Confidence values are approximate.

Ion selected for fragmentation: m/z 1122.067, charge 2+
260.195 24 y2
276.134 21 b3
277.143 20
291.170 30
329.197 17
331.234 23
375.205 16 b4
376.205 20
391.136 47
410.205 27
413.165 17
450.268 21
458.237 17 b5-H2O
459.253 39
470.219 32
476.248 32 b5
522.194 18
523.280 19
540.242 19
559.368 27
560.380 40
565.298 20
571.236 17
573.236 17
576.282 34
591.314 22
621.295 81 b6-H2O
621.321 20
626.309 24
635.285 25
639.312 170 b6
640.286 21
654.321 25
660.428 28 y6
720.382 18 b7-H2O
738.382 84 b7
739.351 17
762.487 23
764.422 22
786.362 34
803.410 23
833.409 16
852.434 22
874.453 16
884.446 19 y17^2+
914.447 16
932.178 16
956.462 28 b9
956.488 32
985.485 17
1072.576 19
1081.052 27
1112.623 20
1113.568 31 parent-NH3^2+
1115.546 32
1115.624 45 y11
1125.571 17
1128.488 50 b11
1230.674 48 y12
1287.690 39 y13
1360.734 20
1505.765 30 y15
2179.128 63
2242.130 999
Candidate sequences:
#1 AGFVTYVM[+15.9949]AGDPDAATTLSVLK (90%)
PTMs: oxidation on M8 | Chemical formula: C100H159N23O33S | Theoretical neutral mass: 2242.1191 Da | Intensity explained: 27% | Bonds covered: 10 of 21 | Measured neutral mass: 2242.119 Da | Stretches of unproven order: A1-F3, M8-A9, P12-T16, T17-V20, L21-K22

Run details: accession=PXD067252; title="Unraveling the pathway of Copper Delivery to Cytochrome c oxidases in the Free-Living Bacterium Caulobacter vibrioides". The sample was prepared from Caulobacter vibrioides NA1000. The sample: strain: NA1000; material: whole cells. Peptides were produced with trypsin as the protease. The mass spectrometer used for acquisition was timsTOF Pro.